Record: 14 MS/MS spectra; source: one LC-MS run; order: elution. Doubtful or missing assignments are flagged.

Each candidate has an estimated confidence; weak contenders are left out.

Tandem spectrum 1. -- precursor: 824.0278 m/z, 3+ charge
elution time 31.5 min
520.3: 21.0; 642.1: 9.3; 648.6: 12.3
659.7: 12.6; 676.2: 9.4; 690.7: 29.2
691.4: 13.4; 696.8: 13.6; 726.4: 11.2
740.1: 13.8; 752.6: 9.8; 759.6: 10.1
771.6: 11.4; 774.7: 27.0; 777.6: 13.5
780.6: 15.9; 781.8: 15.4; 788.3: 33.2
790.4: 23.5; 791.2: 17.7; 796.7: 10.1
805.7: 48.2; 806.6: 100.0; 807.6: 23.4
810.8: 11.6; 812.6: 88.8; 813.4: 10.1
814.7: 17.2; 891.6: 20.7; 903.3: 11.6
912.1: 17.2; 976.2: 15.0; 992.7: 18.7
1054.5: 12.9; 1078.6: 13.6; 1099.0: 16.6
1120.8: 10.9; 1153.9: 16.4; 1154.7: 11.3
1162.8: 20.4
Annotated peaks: 777.6 y6, 891.6 y7, 992.7 y8, 1120.8 y9, 1078.6 b10, 676.2 b13(2+), 740.1 b14(2+), 790.4 b15(2+), 1162.8 b21(2+), 759.6 y6-H2O, 520.3 y4 or b5, 648.6 y5 or b6, 912.1 y16(2+) or b17(2+), 976.2 y17(2+) or b18(2+)
Sequence: DTTSDKDDSLGSQQTNEQC(pam)AQK (0.70); anything else (0.30)

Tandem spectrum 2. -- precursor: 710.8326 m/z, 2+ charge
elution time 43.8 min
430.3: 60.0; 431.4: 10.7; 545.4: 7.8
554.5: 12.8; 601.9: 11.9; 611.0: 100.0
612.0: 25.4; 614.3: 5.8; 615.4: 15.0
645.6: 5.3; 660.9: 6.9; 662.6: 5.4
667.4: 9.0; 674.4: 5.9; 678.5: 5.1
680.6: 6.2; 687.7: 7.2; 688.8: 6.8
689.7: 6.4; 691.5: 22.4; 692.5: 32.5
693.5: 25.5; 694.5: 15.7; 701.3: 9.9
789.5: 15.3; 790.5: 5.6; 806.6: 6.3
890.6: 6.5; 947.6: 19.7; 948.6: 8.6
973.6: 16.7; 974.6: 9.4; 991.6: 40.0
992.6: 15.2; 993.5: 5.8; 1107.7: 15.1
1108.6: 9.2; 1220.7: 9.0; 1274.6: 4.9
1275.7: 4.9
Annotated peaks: 430.3 y4, 615.4 y6, 789.5 y7, 890.6 y8, 947.6 y9, 1107.7 y10, 554.5 y10(2+), 1220.7 y11, 611.0 y11(2+), 806.6 b7, 991.6 b9, 1274.6 b12, 545.4 y10-H2O(2+), 601.9 y11-H2O(2+), 973.6 b9-H2O, 431.4 y4+i, 790.5 y7+i, 948.6 y9+i, 974.6 b9-H2O+i, 992.6 b9+i, 1108.6 y10+i, 1275.7 b12+i
Sequence: TVLC(cam)GTC(pam)GQPADK (0.90)
Molecular formula: C57H97N17O21S2 | Bonds covered: 8 of 12 | Organism: Homo sapiens | Order not shown by the fragments: T1-V2, G8-Q9, P10-D12

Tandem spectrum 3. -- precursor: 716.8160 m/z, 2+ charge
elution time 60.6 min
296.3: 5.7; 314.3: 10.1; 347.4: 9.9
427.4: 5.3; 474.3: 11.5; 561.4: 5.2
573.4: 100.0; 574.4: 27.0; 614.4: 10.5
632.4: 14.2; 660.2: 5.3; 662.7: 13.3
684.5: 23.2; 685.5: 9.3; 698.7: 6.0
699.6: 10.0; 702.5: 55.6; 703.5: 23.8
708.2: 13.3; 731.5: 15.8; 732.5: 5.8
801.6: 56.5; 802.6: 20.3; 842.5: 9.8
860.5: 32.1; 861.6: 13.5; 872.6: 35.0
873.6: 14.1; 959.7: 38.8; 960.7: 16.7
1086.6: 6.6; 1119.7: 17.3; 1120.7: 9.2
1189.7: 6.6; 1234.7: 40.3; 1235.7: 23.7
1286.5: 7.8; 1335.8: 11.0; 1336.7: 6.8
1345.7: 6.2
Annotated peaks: 347.4 y3, 573.4 y5, 702.5 y6, 801.6 y7, 872.6 y8, 959.7 y9, 1119.7 y10, 1234.7 y11, 1335.8 y12, 314.3 b3, 474.3 b4, 561.4 b5, 632.4 b6, 731.5 b7, 860.5 b8, 1086.6 b10, 1286.5 b12, 684.5 y6-H2O, 296.3 b3-H2O, 614.4 b6-H2O, 842.5 b8-H2O, 708.2 prec-H2O(2+), 574.4 y5+i, 685.5 y6-H2O+i, 703.5 y6+i, 732.5 b7+i, 802.6 y7+i, 861.6 b8+i, 873.6 y8+i, 960.7 y9+i, 1120.7 y10+i, 1235.7 y11+i, 1336.7 y12+i
Sequence: PTDC(cam)SAVEPEAEK (0.99)
Molecular formula: C58H93N15O25S | Bonds covered: 10 of 12 | Organism: Homo sapiens | Order not shown by the fragments: P9-E10, A11-E12

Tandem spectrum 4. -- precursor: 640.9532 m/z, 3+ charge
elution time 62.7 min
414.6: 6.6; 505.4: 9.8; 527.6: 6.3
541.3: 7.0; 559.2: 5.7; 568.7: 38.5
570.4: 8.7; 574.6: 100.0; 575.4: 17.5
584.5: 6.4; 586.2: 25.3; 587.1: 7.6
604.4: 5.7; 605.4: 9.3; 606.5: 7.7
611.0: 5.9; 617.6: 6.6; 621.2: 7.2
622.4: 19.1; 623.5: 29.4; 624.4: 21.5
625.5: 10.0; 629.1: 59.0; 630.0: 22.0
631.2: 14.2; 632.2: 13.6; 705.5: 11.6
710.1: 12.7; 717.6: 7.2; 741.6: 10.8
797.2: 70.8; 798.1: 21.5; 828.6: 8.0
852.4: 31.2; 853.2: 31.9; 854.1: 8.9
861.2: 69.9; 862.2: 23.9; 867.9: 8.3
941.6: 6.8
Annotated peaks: 541.3 y5, 741.6 y7, 828.6 y8, 414.6 y8(2+), 797.2 y14(2+), 861.2 y15(2+), 574.6 y15(3+), 621.2 a5
Sequence: AEQC(cam)C(cam)E(me)ETASSISLHGK (0.15); AEQC(cam)C(cam)EE(me)TASSISLHGK (0.15); AE(me)QC(cam)C(cam)EETASSISLHGK (0.05); anything else (0.65)
The peaks do not settle the modification site.

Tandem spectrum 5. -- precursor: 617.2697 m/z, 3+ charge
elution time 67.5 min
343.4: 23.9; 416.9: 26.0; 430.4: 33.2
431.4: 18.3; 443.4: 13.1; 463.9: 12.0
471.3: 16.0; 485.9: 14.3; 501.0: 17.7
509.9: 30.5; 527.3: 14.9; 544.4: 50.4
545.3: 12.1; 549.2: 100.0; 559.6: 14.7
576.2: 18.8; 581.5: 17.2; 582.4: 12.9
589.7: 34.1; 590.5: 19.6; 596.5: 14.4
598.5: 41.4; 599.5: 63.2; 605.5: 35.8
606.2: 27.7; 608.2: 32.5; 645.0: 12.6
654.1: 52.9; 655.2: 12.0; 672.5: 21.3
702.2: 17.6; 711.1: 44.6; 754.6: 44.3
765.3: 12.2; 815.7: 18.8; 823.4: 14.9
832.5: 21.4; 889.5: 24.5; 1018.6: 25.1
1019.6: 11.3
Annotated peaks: none made
Sequence: not identified

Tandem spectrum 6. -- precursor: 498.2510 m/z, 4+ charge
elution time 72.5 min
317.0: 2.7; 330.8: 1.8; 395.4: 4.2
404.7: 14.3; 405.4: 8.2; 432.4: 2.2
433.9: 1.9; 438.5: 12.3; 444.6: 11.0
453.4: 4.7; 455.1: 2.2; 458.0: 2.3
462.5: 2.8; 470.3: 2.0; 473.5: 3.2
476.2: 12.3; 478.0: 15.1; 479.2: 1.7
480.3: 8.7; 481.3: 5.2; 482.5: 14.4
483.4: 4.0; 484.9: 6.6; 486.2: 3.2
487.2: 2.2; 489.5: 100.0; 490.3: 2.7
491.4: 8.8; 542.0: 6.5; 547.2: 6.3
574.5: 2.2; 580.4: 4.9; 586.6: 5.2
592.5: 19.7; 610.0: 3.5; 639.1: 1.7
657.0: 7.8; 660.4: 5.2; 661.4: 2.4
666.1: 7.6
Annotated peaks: 405.4 y7(2+), 491.4 y9(2+), 444.6 y12(3+), 547.2 b5, 660.4 b6, 592.5 y11(2+) or y16(3+), 661.4 b6+i
Sequence: SKESDIM(ox)TTN(deam)GVIHVVDK (0.70); anything else (0.30)

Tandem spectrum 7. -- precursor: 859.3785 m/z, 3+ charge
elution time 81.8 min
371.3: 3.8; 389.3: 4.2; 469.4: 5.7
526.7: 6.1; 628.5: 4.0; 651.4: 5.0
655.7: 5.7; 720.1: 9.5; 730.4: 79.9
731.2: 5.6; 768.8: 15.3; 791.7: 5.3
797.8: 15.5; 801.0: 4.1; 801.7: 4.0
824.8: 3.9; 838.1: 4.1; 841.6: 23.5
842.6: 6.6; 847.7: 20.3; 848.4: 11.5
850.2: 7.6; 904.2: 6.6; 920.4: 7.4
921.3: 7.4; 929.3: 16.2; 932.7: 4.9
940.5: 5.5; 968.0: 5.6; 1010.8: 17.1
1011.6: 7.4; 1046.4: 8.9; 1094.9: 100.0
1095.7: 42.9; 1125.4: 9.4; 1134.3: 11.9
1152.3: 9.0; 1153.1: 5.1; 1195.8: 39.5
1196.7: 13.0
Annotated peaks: 469.4 y7(2+), 526.7 y8(2+), 801.0 y13(2+), 929.3 y15(2+), 1010.8 y16(2+), 1046.4 y17(2+), 1094.9 y18(2+), 730.4 y18(3+), 1152.3 y19(2+), 768.8 y19(3+), 1195.8 y20(2+), 797.8 y20(3+), 389.3 b4, 848.4 b8, 1134.3 b20(2+), 1125.4 b20-H2O(2+) or b20-NH3(2+)
Sequence: GESDPAYQQYQDAAN(deam)NLREDYK (0.60); GESDPAYQQYQDAANN(deam)LREDYK (0.20); GESDPAYQQYQ(deam)DAANNLREDYK (0.05); anything else (0.15)
The peaks do not settle the modification site.
Organism: Homo sapiens

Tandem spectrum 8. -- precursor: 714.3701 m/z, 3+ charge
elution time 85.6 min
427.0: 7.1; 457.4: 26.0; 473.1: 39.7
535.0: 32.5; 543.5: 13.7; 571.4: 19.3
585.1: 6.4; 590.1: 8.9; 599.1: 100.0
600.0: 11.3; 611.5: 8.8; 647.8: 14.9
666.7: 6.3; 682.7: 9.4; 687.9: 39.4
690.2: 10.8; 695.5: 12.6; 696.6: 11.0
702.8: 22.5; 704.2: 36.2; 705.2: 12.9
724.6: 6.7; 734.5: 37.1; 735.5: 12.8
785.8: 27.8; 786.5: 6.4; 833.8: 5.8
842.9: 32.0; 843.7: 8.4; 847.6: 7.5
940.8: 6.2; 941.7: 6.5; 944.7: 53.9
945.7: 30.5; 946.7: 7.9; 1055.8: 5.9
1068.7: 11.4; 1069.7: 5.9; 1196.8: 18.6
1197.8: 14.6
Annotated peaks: 457.4 y4, 571.4 y5, 734.5 y6, 847.6 y7, 944.7 y8, 473.1 y8(2+), 611.5 b5, 724.6 b6, 427.0 b7(2+), 1068.7 b9, 535.0 b9(2+), 647.8 b11(2+), 704.2 b12(2+), 842.9 b14(2+), 695.5 b12-H2O(2+), 735.5 y6+i, 945.7 y8+i, 1069.7 b9+i
Sequence: RGHLFLQTDQ(deam)PIYNPGQR (0.55); RGHLFLQ(deam)TDQPIYNPGQR (0.35)
The peaks do not settle the modification site.

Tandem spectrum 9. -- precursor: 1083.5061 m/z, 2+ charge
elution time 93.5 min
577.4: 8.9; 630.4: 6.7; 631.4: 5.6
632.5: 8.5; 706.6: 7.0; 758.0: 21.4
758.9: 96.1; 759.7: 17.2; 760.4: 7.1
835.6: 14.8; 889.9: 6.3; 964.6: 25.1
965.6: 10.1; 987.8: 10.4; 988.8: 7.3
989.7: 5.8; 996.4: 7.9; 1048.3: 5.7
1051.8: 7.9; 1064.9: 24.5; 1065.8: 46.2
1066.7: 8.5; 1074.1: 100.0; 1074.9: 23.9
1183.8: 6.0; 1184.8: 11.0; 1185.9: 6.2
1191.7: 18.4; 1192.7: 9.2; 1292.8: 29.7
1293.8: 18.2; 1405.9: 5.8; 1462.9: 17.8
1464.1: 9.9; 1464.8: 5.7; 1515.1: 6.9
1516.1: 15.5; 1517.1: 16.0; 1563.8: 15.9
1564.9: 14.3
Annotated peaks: 577.4 y4, 706.6 y5, 835.6 y6, 964.6 y7, 1191.7 y9, 1292.8 y10, 1405.9 y11, 1462.9 y12, 1563.8 y13, 1183.8 b12-H2O, 1184.8 b12-NH3, 1074.1 prec-H2O(2+), 965.6 y7+i, 1185.9 b12-NH3+i, 1192.7 y9+i, 1293.8 y10+i, 1464.1 y12+i, 1564.9 y13+i
Sequence: QLSSSVTGLTNIEEENC(cam)QR with an M+1 precursor (0.45); Q(deam)LSSSVTGLTNIEEENC(cam)QR (0.25); QLSSSVTGLTN(deam)IEEENC(cam)QR (0.05); anything else (0.25)

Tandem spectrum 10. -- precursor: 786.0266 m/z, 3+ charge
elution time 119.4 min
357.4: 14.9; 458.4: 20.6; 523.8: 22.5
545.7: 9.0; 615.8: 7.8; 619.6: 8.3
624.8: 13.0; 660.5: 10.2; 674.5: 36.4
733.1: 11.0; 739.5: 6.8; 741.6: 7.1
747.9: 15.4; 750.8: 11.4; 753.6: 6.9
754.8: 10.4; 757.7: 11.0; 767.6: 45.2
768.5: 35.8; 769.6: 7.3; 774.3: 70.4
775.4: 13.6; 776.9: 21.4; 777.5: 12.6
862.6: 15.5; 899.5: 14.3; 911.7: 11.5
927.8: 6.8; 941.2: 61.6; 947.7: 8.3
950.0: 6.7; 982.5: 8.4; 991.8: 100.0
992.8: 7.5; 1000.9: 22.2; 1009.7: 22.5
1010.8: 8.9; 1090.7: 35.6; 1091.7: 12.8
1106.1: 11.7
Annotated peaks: 357.4 y3, 458.4 y4, 660.5 y6, 862.6 y8, 1009.7 y9, 941.2 y17(2+), 523.8 b9(2+), 624.8 b11(2+), 674.5 b12(2+), 747.9 b13(2+), 899.5 b16(2+), 950.0 b17(2+), 615.8 b11-H2O(2+), 991.8 b18-H2O(2+), 1010.8 y9+i
Sequence: M(ox)QEAMT(-h2o)QEVSDVFSDTTTPIK (0.15); M(ox)QEAMTQE(-h2o)VSDVFSDTTTPIK (0.10); M(ox)QE(-h2o)AMTQEVSDVFSDTTTPIK (0.05); anything else (0.70)
The peaks do not settle the modification site.

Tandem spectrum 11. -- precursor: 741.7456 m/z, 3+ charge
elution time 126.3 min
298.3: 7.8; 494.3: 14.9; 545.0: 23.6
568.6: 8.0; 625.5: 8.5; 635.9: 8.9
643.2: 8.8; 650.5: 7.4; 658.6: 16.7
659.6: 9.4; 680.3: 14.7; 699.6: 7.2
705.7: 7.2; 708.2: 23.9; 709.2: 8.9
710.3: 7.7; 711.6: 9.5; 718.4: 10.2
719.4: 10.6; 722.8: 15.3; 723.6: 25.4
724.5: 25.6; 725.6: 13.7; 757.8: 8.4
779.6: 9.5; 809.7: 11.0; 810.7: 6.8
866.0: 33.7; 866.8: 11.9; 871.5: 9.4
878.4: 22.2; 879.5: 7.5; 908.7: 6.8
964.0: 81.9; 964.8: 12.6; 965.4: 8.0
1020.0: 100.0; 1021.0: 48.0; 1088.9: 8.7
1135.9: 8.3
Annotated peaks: 298.3 y2, 494.3 y4, 650.5 y5, 779.6 y6, 878.4 y7, 1088.9 y9, 545.0 y9(2+), 658.6 y11(2+), 708.2 y12(2+), 757.8 y13(2+), 1020.0 y18(2+), 680.3 y18(3+), 809.7 b8, 908.7 b9, 1135.9 b11, 568.6 b11(2+), 866.0 b16(2+), 964.0 b18(2+), 810.7 b8+i, 879.5 y7+i
Sequence: GQPSVLQVVNLPIVERPVC(triox)K (0.85); anything else (0.15)
Molecular formula: C97H167N27O30S | Bonds covered: 10 of 19 | Organism: Homo sapiens | Order not shown by the fragments: G1-Q2, P3-Q7, N10-L11, P12-I13, P17-V18, C19-K20

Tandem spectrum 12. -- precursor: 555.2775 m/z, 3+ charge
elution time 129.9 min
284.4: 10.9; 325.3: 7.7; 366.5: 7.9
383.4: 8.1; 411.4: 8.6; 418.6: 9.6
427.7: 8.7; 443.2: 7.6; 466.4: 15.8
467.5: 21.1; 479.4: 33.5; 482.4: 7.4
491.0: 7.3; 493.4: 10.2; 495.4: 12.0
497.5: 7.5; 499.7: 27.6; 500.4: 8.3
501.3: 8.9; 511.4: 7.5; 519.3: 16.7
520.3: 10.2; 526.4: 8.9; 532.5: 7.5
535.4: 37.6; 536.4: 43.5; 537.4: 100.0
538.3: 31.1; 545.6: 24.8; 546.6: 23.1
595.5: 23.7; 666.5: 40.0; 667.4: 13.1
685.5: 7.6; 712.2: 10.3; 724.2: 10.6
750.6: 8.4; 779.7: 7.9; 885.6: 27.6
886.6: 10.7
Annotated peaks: 466.4 y4, 595.5 y5, 666.5 y6, 779.7 y7, 501.3 b4, 685.5 b6, 885.6 b8, 443.2 b8(2+), 535.4 b10(2+), 724.2 b13(2+), 750.6 b14-H2O(2+), 886.6 b8+i
Sequence: N(deam)QEQLAAELAEFTAK (0.55); NQ(deam)EQLAAELAEFTAK (0.15); NQEQ(deam)LAAELAEFTAK (0.15); anything else (0.15)
The peaks do not settle the modification site.
Organism: Homo sapiens

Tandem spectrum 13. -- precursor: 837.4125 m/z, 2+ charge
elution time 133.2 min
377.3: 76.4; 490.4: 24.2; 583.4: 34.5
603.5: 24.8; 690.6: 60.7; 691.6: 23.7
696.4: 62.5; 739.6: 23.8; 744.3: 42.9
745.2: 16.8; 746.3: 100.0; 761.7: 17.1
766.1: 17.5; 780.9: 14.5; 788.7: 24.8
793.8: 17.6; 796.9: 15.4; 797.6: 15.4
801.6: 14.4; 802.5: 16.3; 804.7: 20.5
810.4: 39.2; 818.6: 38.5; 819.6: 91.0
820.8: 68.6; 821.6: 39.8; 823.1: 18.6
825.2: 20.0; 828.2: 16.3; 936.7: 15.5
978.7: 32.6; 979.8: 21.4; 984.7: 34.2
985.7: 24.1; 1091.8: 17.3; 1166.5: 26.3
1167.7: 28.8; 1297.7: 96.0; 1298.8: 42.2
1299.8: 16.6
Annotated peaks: none made
Sequence: unassigned

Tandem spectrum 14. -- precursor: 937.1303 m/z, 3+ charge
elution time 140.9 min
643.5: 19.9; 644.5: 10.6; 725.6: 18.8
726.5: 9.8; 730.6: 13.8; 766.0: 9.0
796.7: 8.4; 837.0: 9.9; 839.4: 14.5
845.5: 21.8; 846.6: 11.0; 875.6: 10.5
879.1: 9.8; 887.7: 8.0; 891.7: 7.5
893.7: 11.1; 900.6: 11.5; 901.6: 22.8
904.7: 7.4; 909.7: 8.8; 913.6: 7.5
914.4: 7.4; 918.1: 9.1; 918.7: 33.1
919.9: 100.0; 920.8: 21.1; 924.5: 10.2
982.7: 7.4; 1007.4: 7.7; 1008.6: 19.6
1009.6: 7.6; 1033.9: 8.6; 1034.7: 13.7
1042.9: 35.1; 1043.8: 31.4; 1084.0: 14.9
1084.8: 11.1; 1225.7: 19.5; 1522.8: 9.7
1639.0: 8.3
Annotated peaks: 643.5 y6, 730.6 y7, 845.5 y8, 1008.6 y9, 879.1 y15(2+), 1007.4 y17(2+), 1042.9 y18(2+), 725.6 b7, 796.7 b8, 924.5 b9, 1639.0 b15, 901.6 b16(2+), 1084.0 b19(2+), 1225.7 b22(2+), 644.5 y6+i, 726.5 b7+i, 846.6 y8+i, 1009.6 y9+i
Sequence: VEQIAAIAQELN(deam)ELDYYDSPSVNAR (0.50); VEQIAAIAQELNELDYYDSPSVNAR with an M+1 precursor (0.25); anything else (0.25)
Deamidation and a 13C precursor both add about 1 Da.

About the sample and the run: The sample comes from Homo sapiens. Experimental condition: material: carotid atherosclerotic plaque tissue; clinical group: carotid atherosclerosis; method: SDS-PAGE in-gel tryptic digest, label-free LC-MS/MS; fraction: gel band 7. Proteins were subjected to digestion with trypsin. Which fragmentation method? CID. Fragment masses are of low resolution, good to about 0.5 m/z.